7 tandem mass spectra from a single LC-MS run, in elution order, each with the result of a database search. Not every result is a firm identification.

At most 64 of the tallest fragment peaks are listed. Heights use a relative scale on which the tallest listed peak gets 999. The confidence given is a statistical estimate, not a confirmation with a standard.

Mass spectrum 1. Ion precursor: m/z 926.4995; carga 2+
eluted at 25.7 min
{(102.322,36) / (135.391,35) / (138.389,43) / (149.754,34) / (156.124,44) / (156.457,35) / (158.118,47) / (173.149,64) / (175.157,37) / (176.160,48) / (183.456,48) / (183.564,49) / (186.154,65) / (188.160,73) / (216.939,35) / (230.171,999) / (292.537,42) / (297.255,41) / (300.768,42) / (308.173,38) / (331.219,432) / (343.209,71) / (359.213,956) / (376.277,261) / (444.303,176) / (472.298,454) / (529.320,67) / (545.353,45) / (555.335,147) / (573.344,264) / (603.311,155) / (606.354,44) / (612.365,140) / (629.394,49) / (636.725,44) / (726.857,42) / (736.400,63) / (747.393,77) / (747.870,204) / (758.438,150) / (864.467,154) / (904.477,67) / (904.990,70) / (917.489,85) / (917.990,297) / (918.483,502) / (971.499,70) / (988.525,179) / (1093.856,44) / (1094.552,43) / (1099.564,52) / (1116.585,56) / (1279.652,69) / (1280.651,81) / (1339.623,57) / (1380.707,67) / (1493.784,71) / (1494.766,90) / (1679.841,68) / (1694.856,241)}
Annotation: 230.17 whole tag | 331.22 a1 | 359.21 b1 | 376.28 y1 | 444.30 a2 | 472.30 b2 | 545.35 a3 | 555.34 b3-18 | 573.34 b3 | 612.37 y3-17 | 629.39 y3 | 736.40 b4 | 747.39 y10^2+ | 758.44 y4 | 864.47 b5 | 917.49 p-18^2+ | 917.99 p-17^2+ | 971.50 y6-17 | 988.53 y6 | 1094.55 b7 | 1099.56 y7-17 | 1116.59 y7 | 1279.65 y8 | 1280.65 y8 iso1 | 1380.71 y9 | 1493.78 y10
Putative peptide: (tmt)-ELTYQTEED(-h2o)RK(tmt) 90%
Modified residues: a TMT 6/10/11-plex tag on the N-terminus, dehydration on D9 and a TMT 6/10/11-plex tag on K11
Chemical formula: C75[13C]8H132N18[15N]2O27
Order not fixed by the main ion series: T6-E7, D9-R10

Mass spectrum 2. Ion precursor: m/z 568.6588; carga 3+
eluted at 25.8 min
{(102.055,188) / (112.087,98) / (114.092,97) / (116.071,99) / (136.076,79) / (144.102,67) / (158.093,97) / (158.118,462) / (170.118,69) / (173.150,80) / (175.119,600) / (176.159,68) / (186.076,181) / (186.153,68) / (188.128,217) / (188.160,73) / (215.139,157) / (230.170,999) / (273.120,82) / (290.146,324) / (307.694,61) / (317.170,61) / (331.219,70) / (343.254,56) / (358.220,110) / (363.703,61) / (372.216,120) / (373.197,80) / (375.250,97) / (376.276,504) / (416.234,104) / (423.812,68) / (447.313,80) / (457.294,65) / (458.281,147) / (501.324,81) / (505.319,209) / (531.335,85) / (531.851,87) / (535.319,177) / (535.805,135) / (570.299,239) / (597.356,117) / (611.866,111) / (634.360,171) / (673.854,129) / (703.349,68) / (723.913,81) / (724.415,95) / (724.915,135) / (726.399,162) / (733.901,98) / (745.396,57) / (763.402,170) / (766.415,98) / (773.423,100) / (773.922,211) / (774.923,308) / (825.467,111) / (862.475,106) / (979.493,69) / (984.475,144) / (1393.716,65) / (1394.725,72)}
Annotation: 102.06 immonium E | 112.09 immonium R-17 | 230.17 whole tag | 307.69 b2^2+ | 363.70 b3-17^2+ | 372.22 b3^2+ | 373.20 y4-18^2+ | 376.28 y1 | 416.23 y8^3+ | 458.28 b1 | 505.32 y2 | 535.81 b6^2+ | 597.36 b2-17 | 634.36 y3 | 726.40 b3-17 | 745.40 y4-18 | 763.40 y4 | 825.47 b4-17 | 862.48 y5
Putative peptide: (tmt)-K(succ)REVVEEEK(tmt) 90%
Modified residues: a TMT 6/10/11-plex tag on the N-terminus, succinylation on K1 and a TMT 6/10/11-plex tag on K9
Chemical formula: C68[13C]8H128N16[15N]2O25
Order not fixed by the main ion series: none

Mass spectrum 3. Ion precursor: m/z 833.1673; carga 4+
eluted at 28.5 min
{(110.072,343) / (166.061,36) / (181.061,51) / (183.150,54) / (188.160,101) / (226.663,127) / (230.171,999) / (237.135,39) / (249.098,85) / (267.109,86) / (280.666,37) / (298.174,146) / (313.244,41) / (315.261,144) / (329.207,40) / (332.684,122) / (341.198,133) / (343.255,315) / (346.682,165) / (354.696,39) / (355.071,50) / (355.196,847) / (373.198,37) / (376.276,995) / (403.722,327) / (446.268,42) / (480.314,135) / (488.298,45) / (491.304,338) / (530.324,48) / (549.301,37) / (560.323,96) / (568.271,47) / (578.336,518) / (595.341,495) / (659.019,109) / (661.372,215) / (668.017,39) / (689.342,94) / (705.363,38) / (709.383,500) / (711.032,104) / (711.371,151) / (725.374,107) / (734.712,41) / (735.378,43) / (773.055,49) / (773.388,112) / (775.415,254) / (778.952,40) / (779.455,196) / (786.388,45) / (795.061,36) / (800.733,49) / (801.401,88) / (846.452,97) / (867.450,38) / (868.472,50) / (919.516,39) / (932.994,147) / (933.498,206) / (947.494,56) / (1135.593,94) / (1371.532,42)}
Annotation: 110.07 immonium H | 230.17 whole tag | 249.10 EH-18 internal | 267.11 EH internal | 280.67 y3-18^2+ | 298.17 b3^2+ | 315.26 a1 | 343.26 b1 | 346.68 b4-17^2+ | 355.20 b4^2+ | 376.28 y1 | 403.72 b5^2+ | 480.31 b2 | 491.30 y2 | 560.32 y3-18 | 578.34 y3 | 595.34 b3 | 661.37 y4-64 | 668.02 b13^3+ | 709.38 b4 | 711.03 b14^3+ | 711.37 b14^3+ iso1 | 725.37 y4 | 734.71 b15^3+ | 773.06 b16^3+ | 773.39 b16^3+ iso1 | 775.42 y5-64 | 846.45 y6-64 | 868.47 b11^2+ | 919.52 b6 | 932.99 b12^2+ | 933.50 b12^2+ iso1 | 947.49 y7-64 | 1135.59 b8
Putative peptide: (tmt)-LHDNPLTDENK(tmt)EHEADTANM(ox)SDK(tmt) as its M+2 isotope 98%
Modified residues: a TMT 6/10/11-plex tag on the N-terminus, a TMT 6/10/11-plex tag on K11, oxidation on M20 and a TMT 6/10/11-plex tag on K23
Chemical formula: C130[13C]12H226N35[15N]3O51S
Order not fixed by the main ion series: T7-D8, E9-K11, T17-N19

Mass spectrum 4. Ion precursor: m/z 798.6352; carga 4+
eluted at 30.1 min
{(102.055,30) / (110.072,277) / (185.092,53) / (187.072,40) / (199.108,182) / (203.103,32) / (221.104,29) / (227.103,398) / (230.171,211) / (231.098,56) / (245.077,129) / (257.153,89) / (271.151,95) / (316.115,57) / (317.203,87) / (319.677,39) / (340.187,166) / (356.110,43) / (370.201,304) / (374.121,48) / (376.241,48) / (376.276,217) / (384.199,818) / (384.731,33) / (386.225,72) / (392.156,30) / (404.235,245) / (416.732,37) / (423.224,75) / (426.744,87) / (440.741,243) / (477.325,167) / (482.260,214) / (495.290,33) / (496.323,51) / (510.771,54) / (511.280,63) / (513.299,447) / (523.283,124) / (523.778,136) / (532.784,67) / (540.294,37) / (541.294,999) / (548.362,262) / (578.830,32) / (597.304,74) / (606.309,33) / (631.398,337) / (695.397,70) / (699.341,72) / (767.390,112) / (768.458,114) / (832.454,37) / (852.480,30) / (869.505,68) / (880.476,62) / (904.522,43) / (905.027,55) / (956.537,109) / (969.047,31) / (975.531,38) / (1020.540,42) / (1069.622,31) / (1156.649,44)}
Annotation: 102.06 immonium E | 110.07 immonium H | 185.09 TT-18 internal | 187.07 AD internal | 199.11 PE-28 internal | 203.10 TT internal | 227.10 PE internal | 230.17 whole tag | 231.10 TE internal | 245.08 DE internal | 271.15 b3^2+ | 316.12 EAD internal | 317.20 b1 | 319.68 b4^2+ | 340.19 PEL internal | 356.11 DEE-18 internal | 374.12 DEE internal | 376.24 a2 | 376.28 y1 | 384.20 b5^2+ | 384.73 y5-64^2+ | 386.23 b2-18 | 404.24 b2 | 416.73 y5^2+ | 440.74 b6^2+ | 477.33 y2 | 482.26 b7-18^2+ | 510.77 y7^2+ | 513.30 a3 | 523.28 b3-18 | 532.78 b8-18^2+ | 541.29 b3 | 548.36 y3 | 597.30 b9-18^2+ | 606.31 b9^2+ | 631.40 y4-64 | 695.40 y4 | 699.34 b11^2+ | 767.39 b5 | 768.46 y5-64 | 832.45 y5 | 852.48 a6 | 869.51 y6-64 | 880.48 b6 | 956.54 y7-64 | 1020.54 y7 | 1069.62 y8-64 | 1156.65 y9-64
Putative peptide: (tmt)-SSHPELTTEADEEDEASLSTHM(ox)ATK(tmt) as its M+1 isotope 99%
Modified residues: a TMT 6/10/11-plex tag on the N-terminus, oxidation on M22 and a TMT 6/10/11-plex tag on K25
Chemical formula: C126[13C]8H214N32[15N]2O53S
Order not fixed by the main ion series: T7-E9, A10-D11, E12-L18, S19-T20

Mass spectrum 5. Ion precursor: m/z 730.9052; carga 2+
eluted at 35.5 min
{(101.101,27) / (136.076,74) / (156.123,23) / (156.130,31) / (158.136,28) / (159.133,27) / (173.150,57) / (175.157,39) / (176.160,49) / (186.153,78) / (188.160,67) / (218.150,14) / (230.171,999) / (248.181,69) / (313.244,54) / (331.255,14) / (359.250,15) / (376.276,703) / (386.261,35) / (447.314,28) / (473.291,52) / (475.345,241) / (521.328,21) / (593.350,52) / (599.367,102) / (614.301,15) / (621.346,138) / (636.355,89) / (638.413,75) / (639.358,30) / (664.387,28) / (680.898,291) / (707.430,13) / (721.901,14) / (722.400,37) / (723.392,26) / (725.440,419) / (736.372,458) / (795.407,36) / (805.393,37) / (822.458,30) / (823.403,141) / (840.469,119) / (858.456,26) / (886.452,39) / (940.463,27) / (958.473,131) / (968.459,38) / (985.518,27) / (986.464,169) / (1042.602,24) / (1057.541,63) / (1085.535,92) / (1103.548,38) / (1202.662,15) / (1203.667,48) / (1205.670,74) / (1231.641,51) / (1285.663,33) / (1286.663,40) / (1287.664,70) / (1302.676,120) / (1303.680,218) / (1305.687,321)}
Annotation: 136.08 immonium Y | 230.17 whole tag | 359.25 y1-17 | 376.28 y1 | 475.35 y2 | 593.35 a2 | 621.35 b2 | 638.41 y3 | 707.43 y4-18 | 721.90 p-18^2+ | 725.44 y4 | 736.37 b3 | 795.41 a4 | 805.39 b4-18 | 822.46 y5-18 | 823.40 b4 | 840.47 y5 | 958.47 a5 | 968.46 b5-18 | 986.46 b5 | 1057.54 a6 | 1085.54 b6
Putative peptide: (tmt)-YK(succ)DSYVK(tmt) 90%
Modified residues: a TMT 6/10/11-plex tag on the N-terminus, succinylation on K2 and a TMT 6/10/11-plex tag on K7
Chemical formula: C62[13C]8H107N11[15N]2O20
Order not fixed by the main ion series: Y1-K2

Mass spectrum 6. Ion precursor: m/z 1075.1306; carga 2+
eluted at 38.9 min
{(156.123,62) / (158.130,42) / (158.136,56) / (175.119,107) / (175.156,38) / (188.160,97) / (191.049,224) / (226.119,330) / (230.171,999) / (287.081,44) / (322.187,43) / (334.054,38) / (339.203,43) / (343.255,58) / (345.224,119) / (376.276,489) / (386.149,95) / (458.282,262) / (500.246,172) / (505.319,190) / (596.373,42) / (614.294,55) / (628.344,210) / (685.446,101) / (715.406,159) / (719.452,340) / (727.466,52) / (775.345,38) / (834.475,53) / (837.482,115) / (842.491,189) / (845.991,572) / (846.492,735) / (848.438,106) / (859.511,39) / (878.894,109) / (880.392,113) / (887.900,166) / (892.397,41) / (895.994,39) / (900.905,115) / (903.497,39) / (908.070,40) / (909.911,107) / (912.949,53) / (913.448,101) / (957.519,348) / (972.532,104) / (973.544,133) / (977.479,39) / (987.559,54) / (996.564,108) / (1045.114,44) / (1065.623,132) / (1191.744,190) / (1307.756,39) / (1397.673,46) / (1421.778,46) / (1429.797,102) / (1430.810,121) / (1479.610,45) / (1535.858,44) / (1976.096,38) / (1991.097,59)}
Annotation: 230.17 whole tag | 343.26 b1 | 376.28 y1 | 458.28 b2 | 500.25 DLRD internal | 505.32 y2 | 596.37 y6^2+ | 715.41 b8^2+ | 719.45 y4 | 727.47 b4 | 834.48 y5 | 837.48 y10-17^2+ | 842.49 b5 | 845.99 y10^2+ | 846.49 y10^2+ iso1 | 903.50 y11^2+ | 957.52 b6 | 1065.62 p-18^2+ | 1191.74 y6 | 1421.78 y8 | 1429.80 b8 | 1430.81 b8 iso1
Putative peptide: (tmt)-LDLRDDK(tmt)DTIEK(tmt) as its M+1 isotope 99%
Modified residues: a TMT 6/10/11-plex tag on the N-terminus, a TMT 6/10/11-plex tag on K7 and a TMT 6/10/11-plex tag on K12
Chemical formula: C85[13C]12H165N20[15N]3O30
Order not fixed by the main ion series: L3-R4, T9-I10

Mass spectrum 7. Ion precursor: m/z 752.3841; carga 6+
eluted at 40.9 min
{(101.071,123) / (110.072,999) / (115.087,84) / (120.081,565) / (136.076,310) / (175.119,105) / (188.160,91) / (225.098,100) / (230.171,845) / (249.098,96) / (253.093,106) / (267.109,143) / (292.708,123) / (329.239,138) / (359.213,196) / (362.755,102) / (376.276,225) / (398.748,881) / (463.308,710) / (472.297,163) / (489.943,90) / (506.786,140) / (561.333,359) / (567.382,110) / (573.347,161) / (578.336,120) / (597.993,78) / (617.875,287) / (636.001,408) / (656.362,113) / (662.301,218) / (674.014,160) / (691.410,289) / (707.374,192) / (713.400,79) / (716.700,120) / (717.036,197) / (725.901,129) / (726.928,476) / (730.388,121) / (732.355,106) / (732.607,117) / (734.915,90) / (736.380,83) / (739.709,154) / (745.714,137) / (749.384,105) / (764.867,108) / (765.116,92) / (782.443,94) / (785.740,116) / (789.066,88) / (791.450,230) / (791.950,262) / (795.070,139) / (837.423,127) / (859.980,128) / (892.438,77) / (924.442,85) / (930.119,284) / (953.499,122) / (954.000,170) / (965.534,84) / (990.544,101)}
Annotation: 101.07 immonium Q | 110.07 immonium H | 120.08 immonium F | 136.08 immonium Y | 225.10 DH-28 internal | 230.17 whole tag | 249.10 HE-18 internal | 253.09 DH internal | 267.11 HE internal | 292.71 b3^2+ | 329.24 b1 | 376.28 y1 | 398.75 b5^2+ | 463.31 y2 | 489.94 b11^3+ | 506.79 b7^2+ | 561.33 y6^2+ | 567.38 b3-17 | 578.34 y3 | 617.88 y7^2+ | 636.00 b15^3+ | 656.36 b10^2+ | 691.41 y8^2+ | 707.37 y4 | 717.04 b17^3+ | 725.90 b11-17^2+ | 726.93 y9^2+ | 782.44 y10-18^2+ | 791.45 y10^2+ | 791.95 y10^2+ iso1 | 795.07 b19^3+ | 859.98 y11^2+ | 953.50 b15^2+ | 954.00 b15^2+ iso1
Putative peptide: (tmt)-VVRPDSELGERPPEDN(deam)QSFQYDHEAFLGK(tmt)EDSK(tmt) as its M+2 isotope 50%; alternatively (tmt)-VVRPDSELGERPPEDNQSFQ(deam)YDHEAFLGK(tmt)EDSK(tmt) as its M+2 isotope 15%; alternatively (tmt)-VVRPDSELGERPPEDNQ(deam)SFQYDHEAFLGK(tmt)EDSK(tmt) as its M+2 isotope 15%; alternatively (tmt)-VVRPDSELGERPPEDNQSFQYDHEAFLGK(tmt)EDSK(tmt) as its M+3 isotope 5%
The 1 Da shift has two readings: isotope or deamidation.

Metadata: The sample comes from Mus musculus. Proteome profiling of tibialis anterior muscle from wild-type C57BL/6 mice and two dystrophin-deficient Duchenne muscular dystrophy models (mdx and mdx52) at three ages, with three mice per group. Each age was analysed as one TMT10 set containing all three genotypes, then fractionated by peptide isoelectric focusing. The digesting enzyme was trypsin. Setup: Q Exactive, HCD.